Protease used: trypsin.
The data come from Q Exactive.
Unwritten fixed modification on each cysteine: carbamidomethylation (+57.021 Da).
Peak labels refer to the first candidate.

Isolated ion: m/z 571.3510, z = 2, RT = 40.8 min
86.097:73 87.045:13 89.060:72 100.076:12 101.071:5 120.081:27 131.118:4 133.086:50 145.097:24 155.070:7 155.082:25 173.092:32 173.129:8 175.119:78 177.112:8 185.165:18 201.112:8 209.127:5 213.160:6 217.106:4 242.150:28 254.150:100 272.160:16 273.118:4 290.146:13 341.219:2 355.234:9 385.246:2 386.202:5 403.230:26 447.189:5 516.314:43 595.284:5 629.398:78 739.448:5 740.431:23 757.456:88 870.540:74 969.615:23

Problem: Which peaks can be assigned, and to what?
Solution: y1 +R (175.12); y2 +D (290.15); y3 +L (403.23); y4 +L (516.31); y5 +L (629.40); y6 +Q (757.46); y7 +L (870.54); y8 +V (969.62); b2 +AT (173.09); b3 +V (272.16); b4 +L (385.25); y2-NH3 (273.12); y3-NH3 (386.20); y6-H2O (739.45); y6-NH3 (740.43); b2-H2O (155.08); b3-H2O (254.15); a2 (145.10); int VL-CO (185.17); int VL (213.16); int LQ (242.15); int VLQ (341.22); int LQL (355.23); imm(L/I) (86.10); imm(Q) (101.07)

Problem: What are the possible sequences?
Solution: ATVLQLLLDR
Posterior probability: 99%
Other contenders: none

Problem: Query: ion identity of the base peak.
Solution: The signal at m/z 254.150 is annotated b3-H2O: the first 3 residues (ATV), charge 1+ after loss of water.

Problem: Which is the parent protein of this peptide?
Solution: tyrosine--tRNA ligase (LMXM_14_1370, E9APY5), residues 643 to 652.

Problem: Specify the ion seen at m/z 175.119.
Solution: m/z 175.119 is labelled y1, which refers to the last residue (R), charge 1+.

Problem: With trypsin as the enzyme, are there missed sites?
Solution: No missed cleavages.